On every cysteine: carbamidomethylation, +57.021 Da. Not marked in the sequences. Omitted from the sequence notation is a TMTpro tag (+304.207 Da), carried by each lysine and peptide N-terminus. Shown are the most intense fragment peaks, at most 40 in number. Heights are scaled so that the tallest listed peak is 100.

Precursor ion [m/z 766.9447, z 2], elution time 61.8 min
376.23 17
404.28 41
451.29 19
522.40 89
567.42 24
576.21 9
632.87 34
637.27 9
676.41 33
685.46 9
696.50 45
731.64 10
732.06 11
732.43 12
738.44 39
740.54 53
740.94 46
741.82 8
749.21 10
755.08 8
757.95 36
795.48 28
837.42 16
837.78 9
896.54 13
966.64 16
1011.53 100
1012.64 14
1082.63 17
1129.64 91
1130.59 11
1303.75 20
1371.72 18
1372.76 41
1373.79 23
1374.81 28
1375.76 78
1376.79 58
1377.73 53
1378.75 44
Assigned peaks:
| m/z | ion |
|---|---|
| 451.29 | y1 |
| 522.40 | y2 |
| 637.27 | y3 |
| 738.44 | y4 |
| 837.42 | y5 |
| 966.64 | y6 |
| 1129.64 | y7 |
| 404.28 | b1 |
| 567.42 | b2 |
| 696.50 | b3 |
| 795.48 | b4 |
| 896.54 | b5 |
| 1011.53 | b6 |
| 1082.63 | b7 |
| 376.23 | a1 |
| 757.95 | precursor-H2O 2+ |
| 1012.64 | b6 isotope |
| 1130.59 | y7 isotope |
Best match: VYEVTDAK
How sure: 99%
Error: +0.4 ppm
Matched intensity: 50%
Bond coverage: 7 of 7
Observed mass: 1531.875 Da

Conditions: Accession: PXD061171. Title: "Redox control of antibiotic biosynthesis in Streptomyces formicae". The sample under study is from Streptomyces formicae. Conditions of this sample: material: whole-cell biomass; medium: SFM agar; time: 5 days growth. Peptides were generated by digestion with trypsin. Run on Orbitrap Eclipse, fragmented with CID. Fragment tolerance: 0.5 m/z.